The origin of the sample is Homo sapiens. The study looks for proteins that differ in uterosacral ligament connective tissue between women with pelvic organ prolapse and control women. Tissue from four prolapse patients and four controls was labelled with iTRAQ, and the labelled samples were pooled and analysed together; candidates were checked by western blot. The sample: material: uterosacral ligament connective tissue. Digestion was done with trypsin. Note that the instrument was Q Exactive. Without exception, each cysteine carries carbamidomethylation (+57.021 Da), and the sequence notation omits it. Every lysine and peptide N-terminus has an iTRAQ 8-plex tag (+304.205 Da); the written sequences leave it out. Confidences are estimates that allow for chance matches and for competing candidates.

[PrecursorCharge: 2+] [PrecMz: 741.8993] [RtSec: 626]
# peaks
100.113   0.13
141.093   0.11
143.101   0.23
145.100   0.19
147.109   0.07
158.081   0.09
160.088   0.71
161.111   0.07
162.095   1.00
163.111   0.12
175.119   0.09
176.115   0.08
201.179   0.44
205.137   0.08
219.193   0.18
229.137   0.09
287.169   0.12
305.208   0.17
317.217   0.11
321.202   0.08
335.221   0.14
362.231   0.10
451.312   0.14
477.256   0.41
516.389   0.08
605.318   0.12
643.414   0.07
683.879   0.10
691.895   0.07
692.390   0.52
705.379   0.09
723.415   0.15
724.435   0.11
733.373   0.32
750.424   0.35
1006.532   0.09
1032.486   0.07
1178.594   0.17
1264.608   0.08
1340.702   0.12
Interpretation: GDAGQP[Oxidation]GEK (prob. 0.65)
Matched peaks:
305.208  whole tag
362.231  b1
451.312  y1
477.256  b2
605.318  b4
705.379  a5
733.373  b5
750.424  y4
1006.532  y7
1032.486  b8